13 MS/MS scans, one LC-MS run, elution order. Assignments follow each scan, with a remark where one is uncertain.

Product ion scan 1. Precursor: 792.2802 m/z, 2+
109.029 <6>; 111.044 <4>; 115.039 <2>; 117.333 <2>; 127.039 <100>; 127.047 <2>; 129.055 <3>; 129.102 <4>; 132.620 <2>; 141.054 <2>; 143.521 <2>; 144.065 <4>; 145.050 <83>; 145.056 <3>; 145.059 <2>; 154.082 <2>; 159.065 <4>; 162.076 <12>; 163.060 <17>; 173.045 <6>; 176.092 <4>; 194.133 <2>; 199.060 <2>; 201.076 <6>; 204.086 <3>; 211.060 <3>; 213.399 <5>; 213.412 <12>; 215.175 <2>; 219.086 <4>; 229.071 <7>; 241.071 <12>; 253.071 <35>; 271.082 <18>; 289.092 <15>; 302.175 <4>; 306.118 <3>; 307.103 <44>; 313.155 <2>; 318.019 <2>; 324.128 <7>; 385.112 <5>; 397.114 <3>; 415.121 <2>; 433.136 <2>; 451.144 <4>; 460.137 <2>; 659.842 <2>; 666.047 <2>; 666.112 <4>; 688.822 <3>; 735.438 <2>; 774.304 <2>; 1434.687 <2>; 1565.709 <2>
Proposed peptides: no peptide assigned
Precursor neutral mass: 1582.546 Da

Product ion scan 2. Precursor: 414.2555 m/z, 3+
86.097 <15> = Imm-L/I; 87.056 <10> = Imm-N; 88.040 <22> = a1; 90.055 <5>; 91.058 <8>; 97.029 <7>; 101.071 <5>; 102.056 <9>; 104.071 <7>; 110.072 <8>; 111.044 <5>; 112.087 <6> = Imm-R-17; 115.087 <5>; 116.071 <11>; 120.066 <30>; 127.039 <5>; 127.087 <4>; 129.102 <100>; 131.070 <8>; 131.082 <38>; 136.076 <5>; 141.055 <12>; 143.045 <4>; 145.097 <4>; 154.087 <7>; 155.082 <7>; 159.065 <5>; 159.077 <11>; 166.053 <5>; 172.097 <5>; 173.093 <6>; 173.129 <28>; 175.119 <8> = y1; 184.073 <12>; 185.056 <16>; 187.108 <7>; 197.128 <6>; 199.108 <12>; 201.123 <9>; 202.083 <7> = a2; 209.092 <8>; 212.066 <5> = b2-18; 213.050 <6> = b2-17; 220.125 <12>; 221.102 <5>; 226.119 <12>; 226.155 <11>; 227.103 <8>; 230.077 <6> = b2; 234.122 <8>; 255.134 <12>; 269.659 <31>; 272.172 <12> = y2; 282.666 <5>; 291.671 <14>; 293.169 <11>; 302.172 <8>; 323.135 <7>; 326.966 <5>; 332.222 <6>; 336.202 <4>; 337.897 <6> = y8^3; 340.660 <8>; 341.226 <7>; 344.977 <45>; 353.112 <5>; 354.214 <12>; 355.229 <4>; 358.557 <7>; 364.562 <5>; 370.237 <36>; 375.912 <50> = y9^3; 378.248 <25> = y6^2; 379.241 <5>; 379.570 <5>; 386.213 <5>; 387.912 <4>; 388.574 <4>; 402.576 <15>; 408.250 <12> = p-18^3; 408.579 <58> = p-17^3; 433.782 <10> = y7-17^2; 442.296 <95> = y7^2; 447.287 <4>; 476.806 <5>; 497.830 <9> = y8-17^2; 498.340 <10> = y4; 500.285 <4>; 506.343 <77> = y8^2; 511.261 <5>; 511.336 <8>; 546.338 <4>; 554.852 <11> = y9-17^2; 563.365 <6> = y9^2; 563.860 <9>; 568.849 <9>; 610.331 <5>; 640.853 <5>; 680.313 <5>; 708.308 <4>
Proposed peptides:
  DNKKTRIIPR: very strong
Mods: none; Precursor error: +2.8 ppm; Precursor neutral mass: 1239.745 Da

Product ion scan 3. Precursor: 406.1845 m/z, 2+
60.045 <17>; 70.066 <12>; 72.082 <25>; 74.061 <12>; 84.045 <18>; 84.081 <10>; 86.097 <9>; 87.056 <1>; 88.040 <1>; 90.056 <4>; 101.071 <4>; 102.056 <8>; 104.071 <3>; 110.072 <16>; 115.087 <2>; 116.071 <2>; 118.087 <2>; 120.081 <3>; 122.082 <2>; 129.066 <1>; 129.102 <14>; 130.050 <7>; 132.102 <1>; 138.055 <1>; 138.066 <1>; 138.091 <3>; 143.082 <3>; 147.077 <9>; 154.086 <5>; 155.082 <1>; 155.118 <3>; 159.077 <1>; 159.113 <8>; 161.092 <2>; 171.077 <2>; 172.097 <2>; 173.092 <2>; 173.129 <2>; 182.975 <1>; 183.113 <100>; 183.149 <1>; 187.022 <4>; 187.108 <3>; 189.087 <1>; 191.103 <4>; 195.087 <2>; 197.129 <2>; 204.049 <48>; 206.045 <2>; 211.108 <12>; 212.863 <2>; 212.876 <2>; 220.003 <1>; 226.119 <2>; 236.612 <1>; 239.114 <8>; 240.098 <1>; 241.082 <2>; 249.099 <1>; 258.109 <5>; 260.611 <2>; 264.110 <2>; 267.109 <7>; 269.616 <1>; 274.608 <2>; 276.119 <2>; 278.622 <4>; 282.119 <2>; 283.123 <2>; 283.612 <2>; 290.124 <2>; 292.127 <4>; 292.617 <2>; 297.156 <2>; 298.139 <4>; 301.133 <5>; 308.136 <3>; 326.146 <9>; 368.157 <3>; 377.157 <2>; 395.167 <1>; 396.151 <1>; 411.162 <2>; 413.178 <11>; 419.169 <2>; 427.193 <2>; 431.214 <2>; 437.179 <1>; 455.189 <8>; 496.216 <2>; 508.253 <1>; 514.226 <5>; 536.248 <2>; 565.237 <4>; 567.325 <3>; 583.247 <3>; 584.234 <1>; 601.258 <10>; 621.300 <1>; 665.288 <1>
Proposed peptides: no confident match
Precursor neutral mass: 810.354 Da

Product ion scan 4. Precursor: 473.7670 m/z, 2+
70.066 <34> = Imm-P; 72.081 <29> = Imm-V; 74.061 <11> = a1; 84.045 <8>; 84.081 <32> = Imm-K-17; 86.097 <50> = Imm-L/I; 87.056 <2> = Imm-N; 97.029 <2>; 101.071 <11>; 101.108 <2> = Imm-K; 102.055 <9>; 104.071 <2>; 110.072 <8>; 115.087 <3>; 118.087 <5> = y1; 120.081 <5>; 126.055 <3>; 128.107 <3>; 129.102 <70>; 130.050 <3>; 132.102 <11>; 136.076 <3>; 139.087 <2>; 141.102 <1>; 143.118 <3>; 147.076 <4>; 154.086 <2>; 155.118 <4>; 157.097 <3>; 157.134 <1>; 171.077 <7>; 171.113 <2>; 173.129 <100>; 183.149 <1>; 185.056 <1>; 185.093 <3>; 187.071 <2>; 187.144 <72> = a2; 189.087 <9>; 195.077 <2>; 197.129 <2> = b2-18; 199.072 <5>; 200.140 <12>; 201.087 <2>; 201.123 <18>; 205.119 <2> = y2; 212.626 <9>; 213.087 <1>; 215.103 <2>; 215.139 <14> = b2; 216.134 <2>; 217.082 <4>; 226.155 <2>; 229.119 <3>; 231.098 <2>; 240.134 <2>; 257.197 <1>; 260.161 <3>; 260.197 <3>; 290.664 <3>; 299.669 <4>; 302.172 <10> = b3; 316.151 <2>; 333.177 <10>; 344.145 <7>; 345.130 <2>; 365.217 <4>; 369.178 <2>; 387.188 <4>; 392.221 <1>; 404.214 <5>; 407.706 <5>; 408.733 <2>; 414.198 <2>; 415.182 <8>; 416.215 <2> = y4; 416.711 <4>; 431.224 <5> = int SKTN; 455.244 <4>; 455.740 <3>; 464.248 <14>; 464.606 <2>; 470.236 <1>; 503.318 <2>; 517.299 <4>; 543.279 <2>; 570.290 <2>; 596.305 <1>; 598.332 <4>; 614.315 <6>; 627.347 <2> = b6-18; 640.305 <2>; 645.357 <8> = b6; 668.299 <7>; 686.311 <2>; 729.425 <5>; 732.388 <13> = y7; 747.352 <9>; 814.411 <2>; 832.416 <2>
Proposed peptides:
  TLSKTNPSV: strong
Mods: none; Precursor error: +6.7 ppm; Protein: Gem-associated protein 4 (GEMIN4, P57678); Precursor neutral mass: 945.519 Da

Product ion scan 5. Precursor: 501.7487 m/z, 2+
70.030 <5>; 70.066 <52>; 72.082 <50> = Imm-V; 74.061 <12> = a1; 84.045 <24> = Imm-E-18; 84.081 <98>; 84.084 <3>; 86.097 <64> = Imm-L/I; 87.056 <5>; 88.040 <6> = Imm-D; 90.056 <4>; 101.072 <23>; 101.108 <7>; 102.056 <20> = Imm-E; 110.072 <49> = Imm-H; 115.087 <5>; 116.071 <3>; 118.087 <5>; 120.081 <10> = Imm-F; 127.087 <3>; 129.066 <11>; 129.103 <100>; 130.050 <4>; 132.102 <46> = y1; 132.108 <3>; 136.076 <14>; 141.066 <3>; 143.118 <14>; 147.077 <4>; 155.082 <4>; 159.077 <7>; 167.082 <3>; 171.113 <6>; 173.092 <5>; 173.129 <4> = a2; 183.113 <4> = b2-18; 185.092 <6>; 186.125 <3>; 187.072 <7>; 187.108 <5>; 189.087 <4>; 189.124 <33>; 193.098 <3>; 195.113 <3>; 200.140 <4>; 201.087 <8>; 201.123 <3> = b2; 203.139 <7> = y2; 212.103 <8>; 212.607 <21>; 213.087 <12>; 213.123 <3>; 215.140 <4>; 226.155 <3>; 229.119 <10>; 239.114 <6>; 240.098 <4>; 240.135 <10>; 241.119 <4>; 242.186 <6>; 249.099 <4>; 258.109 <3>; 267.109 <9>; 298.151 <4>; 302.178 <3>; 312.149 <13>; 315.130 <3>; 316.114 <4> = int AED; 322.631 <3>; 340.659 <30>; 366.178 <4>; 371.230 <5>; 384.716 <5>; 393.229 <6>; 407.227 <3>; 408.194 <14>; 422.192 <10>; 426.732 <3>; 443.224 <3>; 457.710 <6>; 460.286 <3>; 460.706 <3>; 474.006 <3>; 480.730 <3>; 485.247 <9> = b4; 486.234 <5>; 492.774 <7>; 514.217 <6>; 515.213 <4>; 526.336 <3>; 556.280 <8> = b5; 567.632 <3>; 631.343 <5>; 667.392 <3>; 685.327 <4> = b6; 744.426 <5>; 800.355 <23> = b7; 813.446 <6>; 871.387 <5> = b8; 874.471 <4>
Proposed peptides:
  TVHFAEDAL: moderate
Precursor neutral mass: 1001.483 Da

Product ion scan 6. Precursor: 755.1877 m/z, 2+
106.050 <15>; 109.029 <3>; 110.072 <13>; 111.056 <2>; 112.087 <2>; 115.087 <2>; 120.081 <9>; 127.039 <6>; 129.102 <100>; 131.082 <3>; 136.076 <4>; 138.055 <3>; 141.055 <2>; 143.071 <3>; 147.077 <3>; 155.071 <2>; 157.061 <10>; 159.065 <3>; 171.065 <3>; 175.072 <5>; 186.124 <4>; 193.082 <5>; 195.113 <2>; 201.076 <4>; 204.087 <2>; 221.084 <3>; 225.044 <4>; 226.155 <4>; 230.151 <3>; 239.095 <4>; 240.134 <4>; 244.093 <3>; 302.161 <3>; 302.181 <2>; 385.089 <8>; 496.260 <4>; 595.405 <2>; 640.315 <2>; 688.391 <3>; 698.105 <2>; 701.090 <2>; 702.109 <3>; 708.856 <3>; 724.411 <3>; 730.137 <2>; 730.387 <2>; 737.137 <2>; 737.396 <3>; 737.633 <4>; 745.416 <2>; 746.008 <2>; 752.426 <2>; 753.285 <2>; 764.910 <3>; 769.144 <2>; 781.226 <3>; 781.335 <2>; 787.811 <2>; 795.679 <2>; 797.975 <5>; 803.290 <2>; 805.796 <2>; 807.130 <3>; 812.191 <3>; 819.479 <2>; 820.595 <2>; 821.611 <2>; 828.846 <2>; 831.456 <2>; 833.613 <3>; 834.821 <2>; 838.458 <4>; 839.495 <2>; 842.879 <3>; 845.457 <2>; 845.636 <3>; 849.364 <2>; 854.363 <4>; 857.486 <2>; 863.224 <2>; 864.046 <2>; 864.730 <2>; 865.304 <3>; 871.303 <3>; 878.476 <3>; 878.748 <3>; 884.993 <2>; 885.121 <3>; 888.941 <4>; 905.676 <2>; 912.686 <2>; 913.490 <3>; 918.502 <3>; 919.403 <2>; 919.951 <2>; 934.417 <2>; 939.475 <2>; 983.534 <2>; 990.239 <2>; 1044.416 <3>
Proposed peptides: unidentified
Precursor neutral mass: 1508.361 Da

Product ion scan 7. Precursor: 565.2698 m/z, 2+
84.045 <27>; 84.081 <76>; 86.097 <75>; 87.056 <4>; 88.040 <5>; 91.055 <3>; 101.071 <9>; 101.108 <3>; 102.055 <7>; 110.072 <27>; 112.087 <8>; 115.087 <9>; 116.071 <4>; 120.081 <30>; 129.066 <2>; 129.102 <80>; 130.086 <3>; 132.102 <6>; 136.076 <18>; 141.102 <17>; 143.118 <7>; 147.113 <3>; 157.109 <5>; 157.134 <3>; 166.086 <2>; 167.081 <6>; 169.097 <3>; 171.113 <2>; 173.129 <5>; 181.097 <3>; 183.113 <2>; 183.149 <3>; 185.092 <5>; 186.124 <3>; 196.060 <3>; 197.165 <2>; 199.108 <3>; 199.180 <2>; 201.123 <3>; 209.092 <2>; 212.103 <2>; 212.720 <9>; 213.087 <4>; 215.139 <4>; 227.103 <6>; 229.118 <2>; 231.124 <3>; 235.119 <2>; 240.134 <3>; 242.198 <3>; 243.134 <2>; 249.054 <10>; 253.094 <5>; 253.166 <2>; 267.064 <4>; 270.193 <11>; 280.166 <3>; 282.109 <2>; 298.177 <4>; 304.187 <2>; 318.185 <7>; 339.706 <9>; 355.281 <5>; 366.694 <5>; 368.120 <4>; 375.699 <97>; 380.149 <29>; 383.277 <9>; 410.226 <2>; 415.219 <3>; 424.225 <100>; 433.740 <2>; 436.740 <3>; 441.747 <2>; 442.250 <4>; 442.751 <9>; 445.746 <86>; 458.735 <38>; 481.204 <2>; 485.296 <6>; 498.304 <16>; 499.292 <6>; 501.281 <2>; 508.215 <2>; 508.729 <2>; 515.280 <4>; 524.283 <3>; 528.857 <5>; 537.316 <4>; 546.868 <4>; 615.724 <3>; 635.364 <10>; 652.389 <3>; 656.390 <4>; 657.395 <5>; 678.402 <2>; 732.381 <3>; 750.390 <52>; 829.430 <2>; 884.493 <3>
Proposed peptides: no peptide assigned
Precursor neutral mass: 1128.525 Da

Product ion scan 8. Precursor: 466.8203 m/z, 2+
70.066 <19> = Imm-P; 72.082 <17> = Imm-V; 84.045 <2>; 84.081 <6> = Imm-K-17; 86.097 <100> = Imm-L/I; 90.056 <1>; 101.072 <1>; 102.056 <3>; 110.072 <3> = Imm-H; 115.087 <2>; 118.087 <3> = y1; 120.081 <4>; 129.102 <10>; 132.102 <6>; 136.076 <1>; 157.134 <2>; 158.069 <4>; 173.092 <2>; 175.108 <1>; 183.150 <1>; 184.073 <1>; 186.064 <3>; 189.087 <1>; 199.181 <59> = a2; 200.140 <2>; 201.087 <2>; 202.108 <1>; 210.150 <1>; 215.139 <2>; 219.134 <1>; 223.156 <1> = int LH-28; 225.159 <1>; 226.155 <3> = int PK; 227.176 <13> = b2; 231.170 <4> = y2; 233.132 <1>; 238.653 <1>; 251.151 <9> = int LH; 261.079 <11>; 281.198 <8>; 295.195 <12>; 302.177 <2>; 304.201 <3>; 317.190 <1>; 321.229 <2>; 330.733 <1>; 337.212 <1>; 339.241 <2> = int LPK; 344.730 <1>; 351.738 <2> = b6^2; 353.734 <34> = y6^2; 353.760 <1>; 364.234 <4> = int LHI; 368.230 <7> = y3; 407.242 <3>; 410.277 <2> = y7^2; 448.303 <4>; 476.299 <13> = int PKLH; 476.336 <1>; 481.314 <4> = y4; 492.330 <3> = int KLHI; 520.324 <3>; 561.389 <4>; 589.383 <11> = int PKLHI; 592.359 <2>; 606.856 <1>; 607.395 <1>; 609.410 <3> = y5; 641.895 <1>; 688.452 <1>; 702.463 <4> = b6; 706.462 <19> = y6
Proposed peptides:
  LLPKLHIV: very strong
Mods: none; Precursor error: +4.5 ppm; Precursor neutral mass: 931.626 Da

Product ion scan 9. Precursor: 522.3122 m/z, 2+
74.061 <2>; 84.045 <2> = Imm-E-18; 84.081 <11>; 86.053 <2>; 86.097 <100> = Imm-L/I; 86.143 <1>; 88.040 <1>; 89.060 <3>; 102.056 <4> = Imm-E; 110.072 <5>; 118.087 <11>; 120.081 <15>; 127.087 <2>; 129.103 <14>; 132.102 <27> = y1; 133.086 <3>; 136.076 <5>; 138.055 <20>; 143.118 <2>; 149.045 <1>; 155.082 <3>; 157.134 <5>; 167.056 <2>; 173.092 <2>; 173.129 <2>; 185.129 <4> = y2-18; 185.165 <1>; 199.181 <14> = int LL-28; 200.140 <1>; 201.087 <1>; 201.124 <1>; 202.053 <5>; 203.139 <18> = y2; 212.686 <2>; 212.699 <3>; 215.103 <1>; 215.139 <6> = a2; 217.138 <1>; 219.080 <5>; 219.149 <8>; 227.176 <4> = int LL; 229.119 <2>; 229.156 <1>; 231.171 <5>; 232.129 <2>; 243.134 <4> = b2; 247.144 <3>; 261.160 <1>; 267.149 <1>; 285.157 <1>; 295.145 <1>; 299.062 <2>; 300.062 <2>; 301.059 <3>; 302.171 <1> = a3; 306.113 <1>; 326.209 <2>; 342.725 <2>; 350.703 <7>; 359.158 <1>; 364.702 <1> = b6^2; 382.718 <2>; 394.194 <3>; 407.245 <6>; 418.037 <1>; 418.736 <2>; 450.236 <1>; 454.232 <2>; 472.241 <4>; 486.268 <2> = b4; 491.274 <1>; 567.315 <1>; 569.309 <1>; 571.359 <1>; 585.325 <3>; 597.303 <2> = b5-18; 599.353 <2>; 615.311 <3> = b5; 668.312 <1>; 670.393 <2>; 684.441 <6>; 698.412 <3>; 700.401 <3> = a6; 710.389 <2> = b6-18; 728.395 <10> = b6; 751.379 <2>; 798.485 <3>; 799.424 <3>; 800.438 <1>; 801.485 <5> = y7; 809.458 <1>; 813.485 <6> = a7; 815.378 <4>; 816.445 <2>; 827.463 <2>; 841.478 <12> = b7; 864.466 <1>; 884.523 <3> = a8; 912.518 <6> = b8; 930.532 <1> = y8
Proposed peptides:
  LESRELLAL: strong
Mods: none; Precursor error: +7.3 ppm; Protein: 60S ribosomal export protein NMD3 (NMD3, Q96D46); Precursor neutral mass: 1042.610 Da

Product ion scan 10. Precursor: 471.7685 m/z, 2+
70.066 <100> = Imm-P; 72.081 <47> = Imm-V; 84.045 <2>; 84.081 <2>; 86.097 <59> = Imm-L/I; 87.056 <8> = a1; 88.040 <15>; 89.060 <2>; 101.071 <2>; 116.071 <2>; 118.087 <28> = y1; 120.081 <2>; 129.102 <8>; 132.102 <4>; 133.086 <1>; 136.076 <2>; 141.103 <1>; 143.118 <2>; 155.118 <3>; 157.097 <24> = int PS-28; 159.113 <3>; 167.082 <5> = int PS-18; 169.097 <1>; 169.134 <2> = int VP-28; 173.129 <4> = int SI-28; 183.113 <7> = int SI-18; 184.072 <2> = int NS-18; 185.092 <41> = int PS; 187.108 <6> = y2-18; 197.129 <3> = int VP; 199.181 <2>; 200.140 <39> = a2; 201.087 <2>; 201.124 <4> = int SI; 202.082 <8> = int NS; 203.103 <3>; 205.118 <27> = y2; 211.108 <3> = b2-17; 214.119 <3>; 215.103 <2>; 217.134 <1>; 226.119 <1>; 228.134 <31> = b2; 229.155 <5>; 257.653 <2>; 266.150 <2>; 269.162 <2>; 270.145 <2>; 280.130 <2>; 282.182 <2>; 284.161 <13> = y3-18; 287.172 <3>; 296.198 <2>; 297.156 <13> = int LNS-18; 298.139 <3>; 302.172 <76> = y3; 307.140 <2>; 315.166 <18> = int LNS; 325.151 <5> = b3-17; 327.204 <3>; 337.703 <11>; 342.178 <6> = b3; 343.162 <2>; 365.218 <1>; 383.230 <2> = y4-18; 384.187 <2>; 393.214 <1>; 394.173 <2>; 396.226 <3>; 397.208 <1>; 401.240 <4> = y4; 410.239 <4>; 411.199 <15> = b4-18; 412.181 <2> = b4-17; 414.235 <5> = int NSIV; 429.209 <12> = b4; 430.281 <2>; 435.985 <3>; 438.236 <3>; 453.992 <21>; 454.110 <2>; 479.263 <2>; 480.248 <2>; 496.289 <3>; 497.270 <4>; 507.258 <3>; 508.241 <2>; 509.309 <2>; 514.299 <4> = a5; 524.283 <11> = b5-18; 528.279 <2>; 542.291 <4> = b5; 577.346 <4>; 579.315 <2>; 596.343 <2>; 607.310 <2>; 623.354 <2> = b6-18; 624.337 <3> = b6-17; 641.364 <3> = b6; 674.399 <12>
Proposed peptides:
  NLNSIVPSV: very strong
Mods: none; Precursor error: +4.5 ppm; Protein: Iron-responsive element-binding protein 2 (IREB2, P48200); Precursor neutral mass: 941.522 Da

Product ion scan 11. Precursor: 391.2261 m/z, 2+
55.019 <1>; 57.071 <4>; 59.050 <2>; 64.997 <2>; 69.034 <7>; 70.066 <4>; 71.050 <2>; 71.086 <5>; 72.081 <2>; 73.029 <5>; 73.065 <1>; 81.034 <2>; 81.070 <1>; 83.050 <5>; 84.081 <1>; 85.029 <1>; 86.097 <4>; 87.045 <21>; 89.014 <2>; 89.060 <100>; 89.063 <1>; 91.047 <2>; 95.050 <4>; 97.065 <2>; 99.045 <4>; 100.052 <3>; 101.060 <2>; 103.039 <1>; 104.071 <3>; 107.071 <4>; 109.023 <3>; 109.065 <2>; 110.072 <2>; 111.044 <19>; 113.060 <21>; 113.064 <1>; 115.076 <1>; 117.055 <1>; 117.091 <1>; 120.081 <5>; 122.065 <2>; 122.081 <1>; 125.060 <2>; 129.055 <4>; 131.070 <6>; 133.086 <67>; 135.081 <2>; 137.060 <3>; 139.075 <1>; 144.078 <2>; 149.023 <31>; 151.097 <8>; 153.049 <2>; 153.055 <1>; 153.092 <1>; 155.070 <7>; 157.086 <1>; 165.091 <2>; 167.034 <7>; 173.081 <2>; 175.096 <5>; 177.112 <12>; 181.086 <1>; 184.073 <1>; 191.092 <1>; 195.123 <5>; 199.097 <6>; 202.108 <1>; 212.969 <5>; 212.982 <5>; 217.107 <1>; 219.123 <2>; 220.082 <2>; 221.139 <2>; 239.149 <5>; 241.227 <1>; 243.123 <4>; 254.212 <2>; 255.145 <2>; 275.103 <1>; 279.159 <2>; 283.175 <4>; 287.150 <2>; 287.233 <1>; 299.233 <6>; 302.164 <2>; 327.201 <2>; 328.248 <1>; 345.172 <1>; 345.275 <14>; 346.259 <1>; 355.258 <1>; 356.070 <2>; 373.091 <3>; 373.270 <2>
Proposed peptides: unknown
Precursor neutral mass: 780.438 Da

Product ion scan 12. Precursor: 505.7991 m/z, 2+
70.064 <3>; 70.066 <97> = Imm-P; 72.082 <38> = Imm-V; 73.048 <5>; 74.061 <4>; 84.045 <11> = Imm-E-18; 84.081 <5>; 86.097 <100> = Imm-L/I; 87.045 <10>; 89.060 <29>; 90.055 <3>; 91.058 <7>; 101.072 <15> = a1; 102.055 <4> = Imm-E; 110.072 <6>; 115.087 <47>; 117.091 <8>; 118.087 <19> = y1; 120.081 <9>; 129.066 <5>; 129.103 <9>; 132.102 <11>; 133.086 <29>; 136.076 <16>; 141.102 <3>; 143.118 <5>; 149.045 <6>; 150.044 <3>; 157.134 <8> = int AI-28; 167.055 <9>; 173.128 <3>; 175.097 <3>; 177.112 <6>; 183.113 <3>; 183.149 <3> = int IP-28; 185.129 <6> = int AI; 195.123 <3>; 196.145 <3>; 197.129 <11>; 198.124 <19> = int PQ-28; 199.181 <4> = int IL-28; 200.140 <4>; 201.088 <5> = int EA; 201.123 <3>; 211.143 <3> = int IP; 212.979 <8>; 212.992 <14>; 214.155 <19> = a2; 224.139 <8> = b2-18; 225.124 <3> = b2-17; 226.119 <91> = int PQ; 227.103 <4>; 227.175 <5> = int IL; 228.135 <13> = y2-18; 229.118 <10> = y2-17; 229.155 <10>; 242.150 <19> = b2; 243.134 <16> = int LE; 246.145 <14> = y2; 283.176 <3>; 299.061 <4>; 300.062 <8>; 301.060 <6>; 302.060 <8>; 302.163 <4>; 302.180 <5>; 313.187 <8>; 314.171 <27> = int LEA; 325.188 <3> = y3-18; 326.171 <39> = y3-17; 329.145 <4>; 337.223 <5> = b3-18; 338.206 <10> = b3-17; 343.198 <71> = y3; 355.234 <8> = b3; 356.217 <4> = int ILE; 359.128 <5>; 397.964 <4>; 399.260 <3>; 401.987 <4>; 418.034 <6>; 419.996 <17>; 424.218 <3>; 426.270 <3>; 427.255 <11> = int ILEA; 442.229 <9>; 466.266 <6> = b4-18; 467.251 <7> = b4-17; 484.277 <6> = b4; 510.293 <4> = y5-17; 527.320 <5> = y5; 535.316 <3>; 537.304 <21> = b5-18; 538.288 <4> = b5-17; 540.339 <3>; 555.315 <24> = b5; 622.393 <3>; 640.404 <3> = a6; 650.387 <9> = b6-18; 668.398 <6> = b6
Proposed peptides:
  QILEAIPQV: very strong
Mods: none; Precursor error: +2.8 ppm; Protein: GMP reductase 2 (GMPR2, Q9P2T1); Precursor neutral mass: 1009.584 Da

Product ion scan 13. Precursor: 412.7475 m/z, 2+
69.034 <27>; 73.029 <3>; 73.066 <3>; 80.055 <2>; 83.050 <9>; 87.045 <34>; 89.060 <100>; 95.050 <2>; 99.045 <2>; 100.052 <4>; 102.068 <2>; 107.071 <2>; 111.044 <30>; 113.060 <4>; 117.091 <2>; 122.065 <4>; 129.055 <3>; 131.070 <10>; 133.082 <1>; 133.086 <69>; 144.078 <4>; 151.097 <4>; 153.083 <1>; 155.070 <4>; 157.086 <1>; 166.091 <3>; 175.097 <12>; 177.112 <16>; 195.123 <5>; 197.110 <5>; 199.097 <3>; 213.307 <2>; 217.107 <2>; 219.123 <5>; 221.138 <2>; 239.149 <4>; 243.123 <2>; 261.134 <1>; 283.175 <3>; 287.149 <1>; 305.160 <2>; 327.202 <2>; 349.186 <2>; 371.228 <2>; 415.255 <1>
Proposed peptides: unassigned
Precursor neutral mass: 823.480 Da

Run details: The sample was sourced from Homo sapiens. Recorded for this sample: strain: HAP1; material: cultured cells; extract: HLA class I immunopeptides (W6/32 immunoprecipitation). No protease digestion was performed before the peptides were measured. Recorded with HCD fragmentation (instrument: Q Exactive HF).